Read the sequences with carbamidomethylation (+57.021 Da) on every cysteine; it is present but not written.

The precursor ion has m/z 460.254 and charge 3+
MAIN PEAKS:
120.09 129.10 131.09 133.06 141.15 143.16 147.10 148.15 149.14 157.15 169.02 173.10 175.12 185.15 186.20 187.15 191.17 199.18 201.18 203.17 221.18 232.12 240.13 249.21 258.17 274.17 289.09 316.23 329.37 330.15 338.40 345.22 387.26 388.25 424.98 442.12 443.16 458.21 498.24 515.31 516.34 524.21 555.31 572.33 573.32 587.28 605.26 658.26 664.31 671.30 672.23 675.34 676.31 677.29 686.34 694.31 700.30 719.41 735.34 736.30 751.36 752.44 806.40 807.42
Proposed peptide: EKISFVCQIVR (confidence 0.99)
Modifications: only the fixed ones
Molecular formula: C61H103N17O17S
Calculated mass: 1377.7439 Da
Matched intensity: 32%
Observed mass: 1377.740 Da
Residues whose order the peaks leave open: E1-K2, I3-S4
Peak annotations: imm F (120.09) | y1 (175.12) | b2-H2O (240.13) | b2 (258.17) | y2 (274.17) | y5^2+ (338.40) | y3 (387.26) | y3 M+1 (388.25) | b4 (458.21) | y4-NH3 (498.24) | y4 (515.31) | y4 M+1 (516.34) | b5 (605.26) | y5 (675.34) | y5 M+1 (676.31) | b6-H2O (686.34)

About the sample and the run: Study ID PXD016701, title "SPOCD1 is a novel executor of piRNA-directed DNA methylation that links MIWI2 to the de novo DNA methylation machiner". Taxonomy: Mus musculus. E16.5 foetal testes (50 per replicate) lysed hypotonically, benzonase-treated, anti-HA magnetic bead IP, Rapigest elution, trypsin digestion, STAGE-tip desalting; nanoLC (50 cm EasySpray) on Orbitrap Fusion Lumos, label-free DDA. Conditions of this sample: material: foetal testis; time: embryonic day 16.5; genotype: wild type; treatment: benzonase; extract: anti-HA immunoprecipitation. Digestion was done with trypsin. Precursors were fragmented using HCD; instrument: Orbitrap Fusion Lumos. Low-resolution MS/MS; allow 0.5 m/z on fragment masses.